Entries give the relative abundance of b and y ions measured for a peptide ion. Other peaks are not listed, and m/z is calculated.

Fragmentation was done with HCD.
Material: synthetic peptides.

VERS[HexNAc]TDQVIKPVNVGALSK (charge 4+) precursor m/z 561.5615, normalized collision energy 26
<147.113, 11> [y1]
<229.118, 2> [b2]
<234.145, 18> [y2]
<347.229, 8> [y3]
<442.764, 20> [y9++]
<475.287, 23> [y5]
<486.260, 11> [b11+++]
<506.811, 22> [y10++]
<563.353, 23> [y11++]
<574.356, 4> [y6]
<612.887, 14> [y12++]
<672.376, 4> [y17+++]
<676.917, 38> [y13++]
<715.390, 10> [y18+++]
<728.886, 7> [b11++]
<884.520, 100> [y9]
<1012.615, 15> [y10]

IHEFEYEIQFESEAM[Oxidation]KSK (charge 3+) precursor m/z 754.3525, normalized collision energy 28
<147.113, 7> [y1]
<234.145, 8> [y2]
<251.150, 65> [b2]
<362.240, 7> [y3]
<380.193, 27> [b3]
<398.697, 7> [y7++]
<463.218, 5> [y8++]
<474.709, 15> [b7++]
<509.275, 7> [y4]
<527.261, 7> [b4]
<531.251, 7> [b8++]
<536.753, 15> [y9++]
<580.312, 13> [y5]
<595.280, 2> [b9++]
<600.782, 10> [y10++]
<656.304, 20> [b5]
<657.324, 13> [y11++]
<668.814, 3> [b10++]
<709.355, 12> [y6]
<721.845, 3> [y12++]
<796.387, 40> [y7]
<803.377, 8> [y13++]
<819.367, 22> [b6]
<867.898, 7> [y14++]
<925.430, 33> [y8]
<941.432, 22> [y15++]
<948.410, 100> [b7]
<950.409, 5> [b15++]
<1005.954, 50> [y16++]
<1061.494, 32> [b8]
<1072.498, 57> [y9]
<1074.483, 10> [y17++]
<1189.552, 18> [b9]
<1200.557, 23> [y10]
<1313.641, 7> [y11]
<1336.621, 2> [b10]
<1465.663, 2> [b11]

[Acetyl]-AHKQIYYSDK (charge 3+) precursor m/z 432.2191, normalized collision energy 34
<147.113, 63> [y1]
<251.114, 42> [b2]
<254.137, 3> [b4++]
<262.140, 60> [y2]
<310.679, 4> [b5++]
<349.172, 100> [y3]
<379.209, 44> [b3]
<507.267, 61> [b4]
<512.235, 88> [y4]
<591.301, 6> [y9++]
<620.352, 16> [b5]
<675.298, 41> [y5]
<783.415, 5> [b6]
<788.383, 7> [y6]

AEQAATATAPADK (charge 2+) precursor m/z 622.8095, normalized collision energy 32
<147.113, 3> [y1]
<201.087, 28> [b2]
<262.140, 9> [y2]
<329.146, 36> [b3]
<333.177, 4> [y3]
<400.183, 19> [b4]
<430.230, 100> [y4]
<471.220, 8> [b5]
<501.267, 23> [y5]
<522.770, 1> [y11++]
<572.267, 3> [b6]
<602.314, 28> [y6]
<643.305, 1> [b7]
<673.352, 31> [y7]
<774.399, 53> [y8]
<845.436, 47> [y9]
<916.473, 38> [y10]
<1044.532, 9> [y11]

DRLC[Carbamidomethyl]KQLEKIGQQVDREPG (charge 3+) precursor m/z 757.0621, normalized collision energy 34
<173.092, 25> [y2]
<272.135, 8> [b2]
<302.135, 5> [y3]
<385.219, 7> [b3]
<401.205, 10> [b6++]
<457.747, 7> [b7++]
<458.236, 33> [y4]
<522.269, 8> [b8++]
<545.250, 17> [b4]
<573.263, 15> [y5]
<586.316, 37> [b9++]
<613.828, 12> [y11++]
<642.858, 30> [b10++]
<671.369, 12> [b11++]
<672.331, 20> [y6]
<673.345, 25> [b5]
<735.398, 5> [b12++]
<799.428, 7> [b13++]
<800.390, 25> [y7]
<801.404, 23> [b6]
<848.962, 3> [b14++]
<914.488, 13> [b7]
<928.448, 13> [y8]
<985.470, 100> [y9]
<1043.530, 25> [b8]
<1098.554, 35> [y10]
<1171.625, 5> [b9]
<1226.649, 8> [y11]

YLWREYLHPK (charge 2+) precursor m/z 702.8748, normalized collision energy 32
<147.113, 11> [y1]
<244.166, 100> [y2]
<277.155, 2> [b2]
<381.224, 5> [y3]
<564.801, 1> [y8++]
<581.296, 12> [b8++]
<619.335, 2> [b4]
<629.822, 2> [b9++]
<657.372, 1> [y5]
<748.378, 3> [b5]
<786.414, 1> [y6]
<911.441, 6> [b6]
<942.516, 1> [y7]
<1024.525, 29> [b7]
<1161.584, 81> [b8]

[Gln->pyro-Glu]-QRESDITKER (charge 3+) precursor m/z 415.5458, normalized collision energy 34
<175.119, 24> [y1]
<216.632, 4> [y3++]
<267.156, 14> [y4++]
<268.140, 5> [b2]
<300.125, 1> [b5++]
<304.162, 26> [y2]
<323.698, 8> [y5++]
<397.183, 5> [b3]
<407.190, 3> [b7++]
<424.727, 1> [y7++]
<432.257, 46> [y3]
<484.215, 9> [b4]
<533.304, 59> [y4]
<599.242, 100> [b5]
<646.388, 2> [y5]
<712.326, 8> [b6]
<813.374, 1> [b7]

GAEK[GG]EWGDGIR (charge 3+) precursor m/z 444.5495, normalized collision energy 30
<129.066, 21> [b2]
<175.119, 13> [y1]
<230.629, 3> [y4++]
<258.108, 3> [b3]
<259.140, 1> [y5++]
<288.203, 4> [y2]
<345.224, 48> [y3]
<352.180, 2> [y6++]
<408.188, 3> [b6++]
<460.251, 26> [y4]
<494.212, 3> [b8++]
<500.246, 8> [b4]
<517.273, 100> [y5]
<537.770, 8> [y8++]
<629.289, 9> [b5]
<703.352, 33> [y6]
<815.368, 3> [b6]
<832.395, 17> [y7]

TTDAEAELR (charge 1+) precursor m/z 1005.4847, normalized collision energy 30
<175.119, 35> [y1]
<288.203, 52> [y2]
<318.130, 4> [b3]
<389.167, 5> [b4]
<417.246, 4> [y3]
<488.283, 37> [y4]
<518.209, 7> [b5]
<589.246, 8> [b6]
<688.362, 100> [y6]
<718.289, 10> [b7]
<803.389, 5> [y7]
<831.373, 3> [b8]

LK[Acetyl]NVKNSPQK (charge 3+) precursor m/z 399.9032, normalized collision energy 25
<147.113, 11> [y1]
<275.171, 2> [y2]
<284.197, 21> [b2]
<313.205, 4> [b5++]
<351.201, 5> [y6++]
<370.227, 3> [b6++]
<372.224, 19> [y3]
<398.240, 19> [b3]
<400.735, 3> [y7++]
<413.743, 8> [b7++]
<457.756, 32> [y8++]
<459.256, 13> [y4]
<462.269, 6> [b8++]
<497.308, 13> [b4]
<526.298, 3> [b9++]
<542.809, 100> [y9++]
<573.299, 30> [y5]
<625.403, 2> [b5]
<701.394, 7> [y6]
<739.446, 1> [b6]
<800.462, 2> [y7]
<826.478, 6> [b7]
<914.505, 1> [y8]

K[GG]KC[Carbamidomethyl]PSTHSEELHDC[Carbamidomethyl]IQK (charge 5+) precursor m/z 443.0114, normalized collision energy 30
<147.113, 33> [y1]
<186.124, 3> [b2++]
<275.171, 11> [y2]
<371.240, 5> [b2]
<388.255, 4> [y3]
<400.690, 19> [y6++]
<457.232, 33> [y7++]
<465.882, 16> [y11+++]
<499.565, 7> [y12+++]
<520.751, 31> [b8++]
<521.753, 11> [y8++]
<528.575, 25> [y13+++]
<531.271, 5> [b3]
<548.286, 19> [y4]
<555.255, 26> [b13+++]
<560.926, 100> [y14+++]
<586.274, 8> [y9++]
<608.598, 24> [b14+++]
<614.270, 20> [y15+++]
<629.790, 44> [y10++]
<646.293, 4> [b15+++]
<656.968, 12> [y16+++]
<663.313, 41> [y5]
<698.320, 23> [y11++]
<748.844, 16> [y12++]
<792.360, 21> [y13++]
<800.372, 18> [y6]
<840.886, 12> [y14++]
<1042.499, 3> [y8]

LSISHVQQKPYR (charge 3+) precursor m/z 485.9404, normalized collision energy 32
<175.119, 23> [y1]
<201.123, 32> [b2]
<218.121, 4> [y3++]
<338.182, 12> [y2]
<435.235, 63> [y3]
<459.761, 14> [y7++]
<528.291, 46> [y8++]
<538.298, 4> [b5]
<563.330, 18> [y4]
<571.807, 98> [y9++]
<628.349, 46> [y10++]
<637.367, 4> [b6]
<671.865, 100> [y11++]
<691.389, 14> [y5]
<819.447, 33> [y6]
<918.516, 21> [y7]
<1055.574, 4> [y8]
<1142.607, 4> [y9]

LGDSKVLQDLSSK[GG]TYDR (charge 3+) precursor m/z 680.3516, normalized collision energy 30
<171.113, 14> [b2]
<175.119, 22> [y1]
<286.140, 10> [b3]
<290.146, 9> [y2]
<373.172, 4> [b4]
<398.701, 9> [y5++]
<421.243, 3> [b8++]
<442.217, 23> [y6++]
<453.209, 18> [y3]
<478.756, 34> [b9++]
<485.733, 22> [y7++]
<501.267, 10> [b5]
<535.298, 2> [b10++]
<542.275, 11> [y8++]
<554.257, 59> [y4]
<578.814, 6> [b11++]
<600.335, 20> [b6]
<663.818, 4> [y10++]
<713.419, 21> [b7]
<720.360, 6> [y11++]
<743.399, 4> [b13++]
<769.894, 5> [y12++]
<796.395, 26> [y5]
<833.942, 7> [y13++]
<841.478, 10> [b8]
<877.458, 13> [y14++]
<883.427, 58> [y6]
<934.971, 14> [y15++]
<956.505, 63> [b9]
<963.482, 46> [y16++]
<970.459, 100> [y7]
<1069.589, 12> [b10]
<1083.543, 13> [y8]
<1156.621, 6> [b11]
<1198.570, 19> [y9]
<1243.653, 3> [b12]
<1326.628, 6> [y10]
<1439.713, 5> [y11]
<1538.781, 3> [y12]

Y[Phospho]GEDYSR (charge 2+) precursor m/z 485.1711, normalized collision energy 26
<175.119, 16> [y1]
<262.151, 63> [y2]
<301.058, 57> [b2]
<425.214, 55> [y3]
<430.101, 17> [b3]
<540.241, 100> [y4]
<545.128, 13> [b4]
<669.284, 48> [y5]
<708.191, 2> [b5]
<726.305, 70> [y6]